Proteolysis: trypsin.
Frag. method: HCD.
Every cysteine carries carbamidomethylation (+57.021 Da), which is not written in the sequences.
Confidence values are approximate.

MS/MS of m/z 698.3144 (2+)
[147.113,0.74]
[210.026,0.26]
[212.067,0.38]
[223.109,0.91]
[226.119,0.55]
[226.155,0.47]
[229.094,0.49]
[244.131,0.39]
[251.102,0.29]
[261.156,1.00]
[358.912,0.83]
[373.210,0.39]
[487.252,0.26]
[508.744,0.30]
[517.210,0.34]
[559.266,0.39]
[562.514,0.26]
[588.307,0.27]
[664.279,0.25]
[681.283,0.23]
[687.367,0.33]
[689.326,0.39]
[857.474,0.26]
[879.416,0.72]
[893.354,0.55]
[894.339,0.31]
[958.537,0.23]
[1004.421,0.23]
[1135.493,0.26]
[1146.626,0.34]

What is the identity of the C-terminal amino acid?
Lysine, i.e. K.

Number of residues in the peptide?
Number of residues: 11.

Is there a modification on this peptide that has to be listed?
The answer is no.

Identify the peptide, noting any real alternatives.
YDTHFNDIENK (0.99)

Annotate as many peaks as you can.
  147.113 y(1)
  261.156 y(2)
  879.416 y(7)
  508.744 y(8)^2+
  559.266 y(9)^2+
  517.210 b(4)
  664.279 b(5)
  893.354 b(7)
  244.131 y(2)-NH3
  251.102 a(2)